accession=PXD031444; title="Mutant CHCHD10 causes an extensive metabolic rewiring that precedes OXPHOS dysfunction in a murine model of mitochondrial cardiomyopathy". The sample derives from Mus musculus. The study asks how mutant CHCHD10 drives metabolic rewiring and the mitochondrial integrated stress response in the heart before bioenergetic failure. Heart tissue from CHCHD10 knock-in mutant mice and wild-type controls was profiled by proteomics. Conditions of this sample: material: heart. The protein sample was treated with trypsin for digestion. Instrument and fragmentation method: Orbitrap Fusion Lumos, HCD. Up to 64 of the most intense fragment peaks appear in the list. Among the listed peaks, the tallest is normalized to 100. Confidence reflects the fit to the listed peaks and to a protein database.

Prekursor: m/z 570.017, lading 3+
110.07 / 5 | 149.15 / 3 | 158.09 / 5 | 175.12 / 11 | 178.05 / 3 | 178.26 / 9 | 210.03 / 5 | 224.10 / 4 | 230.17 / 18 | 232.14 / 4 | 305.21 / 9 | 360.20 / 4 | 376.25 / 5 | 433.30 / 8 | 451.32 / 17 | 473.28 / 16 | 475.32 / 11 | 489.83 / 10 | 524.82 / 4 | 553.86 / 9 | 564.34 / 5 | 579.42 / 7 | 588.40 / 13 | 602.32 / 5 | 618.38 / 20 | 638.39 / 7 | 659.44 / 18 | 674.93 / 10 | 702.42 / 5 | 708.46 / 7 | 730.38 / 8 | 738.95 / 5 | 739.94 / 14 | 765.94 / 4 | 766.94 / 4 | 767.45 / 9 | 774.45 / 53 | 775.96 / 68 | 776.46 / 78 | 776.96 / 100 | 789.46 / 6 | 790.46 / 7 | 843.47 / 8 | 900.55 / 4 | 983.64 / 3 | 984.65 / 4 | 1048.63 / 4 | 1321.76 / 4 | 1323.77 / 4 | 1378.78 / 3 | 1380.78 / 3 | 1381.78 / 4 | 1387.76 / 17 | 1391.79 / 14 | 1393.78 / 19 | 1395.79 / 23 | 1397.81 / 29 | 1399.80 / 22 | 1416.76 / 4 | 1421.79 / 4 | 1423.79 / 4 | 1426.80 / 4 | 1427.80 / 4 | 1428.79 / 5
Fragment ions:
mz,ion
618.38,b5²⁺
473.28,y4
175.12,y1
674.93,b6²⁺
489.83,b3²⁺
553.86,b4²⁺
305.21,tag ion
843.47,y7
730.38,y6
638.39,y8²⁺
738.95,b7²⁺
602.32,y5
564.34,parent-NH3³⁺
158.09,y1-NH3
232.14,y2
360.20,y3
Likeliest peptide: (tmtpro)-QK(tmtpro)LQELQGR
Confidence: very high, 99%
PTMs: a TMTpro tag on the N-terminus and a TMTpro tag on K2 | Molecular formula: C62[13C]14H132N18[15N]4O21 | Theoretical neutral mass: 1707.0288 Da | Matched intensity: 17% | Taxon: Mus musculus | Neutral mass: 1707.029 Da